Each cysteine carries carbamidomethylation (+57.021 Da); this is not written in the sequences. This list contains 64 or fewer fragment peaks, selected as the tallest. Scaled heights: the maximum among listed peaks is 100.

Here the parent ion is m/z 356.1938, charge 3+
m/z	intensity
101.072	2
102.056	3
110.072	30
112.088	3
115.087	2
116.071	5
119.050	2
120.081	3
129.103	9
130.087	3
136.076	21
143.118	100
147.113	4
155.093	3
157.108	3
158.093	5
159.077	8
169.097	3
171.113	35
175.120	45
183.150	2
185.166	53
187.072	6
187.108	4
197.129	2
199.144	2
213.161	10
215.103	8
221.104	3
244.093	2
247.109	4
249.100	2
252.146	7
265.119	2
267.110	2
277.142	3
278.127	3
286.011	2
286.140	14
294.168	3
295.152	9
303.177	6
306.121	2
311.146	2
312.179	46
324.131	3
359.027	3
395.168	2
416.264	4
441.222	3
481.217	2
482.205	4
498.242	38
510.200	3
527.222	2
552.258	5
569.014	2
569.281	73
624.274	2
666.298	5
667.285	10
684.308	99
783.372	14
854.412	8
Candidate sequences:
  IVAVDAGEHR [near certain]
Elemental formula: C45H75N15O15 | Monoisotopic mass: 1065.5567 Da | Precursor mass error: +2.7 ppm | Bonds covered: 8 of 9 | From protein: Thioredoxin domain-containing protein (HMPREF9195_01662, A0AA87NQ64) | Position in protein: 132-141 | Order taken from the database: I1-V2
Identified fragments: 102.06: imm E; 110.07: imm H; 112.09: imm R-NH3; 143.12: int(VA-CO); 157.11: y1-H2O; 158.09: y1-NH3; 159.08: int(DA-CO); 171.11: int(VA); 175.12: y1; 185.17: a2; 187.07: int(DA); 187.11: int(VD-CO); 213.16: b2; 215.10: int(VD); 244.09: int(DAG); 249.10: int(EH-H2O); 267.11: int(EH); 286.14: int(AVD); 294.17: y2-H2O; 295.15: y2-NH3; 306.12: int(GEH-H2O); 312.18: y2; 324.13: int(GEH); 395.17: int(AGEH); 441.22: y3; 481.22: y4-NH3; 498.24: y4; 552.26: y5-NH3; 569.28: y5; 666.30: y6-H2O; 667.29: y6-NH3; 684.31: y6; 783.37: y7; 854.41: y8

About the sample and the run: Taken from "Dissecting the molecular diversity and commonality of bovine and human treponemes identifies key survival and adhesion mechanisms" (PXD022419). Conditions of this sample: material: cell pellet. Protease for the digest: trypsin. Instrument for these spectra: Q Exactive.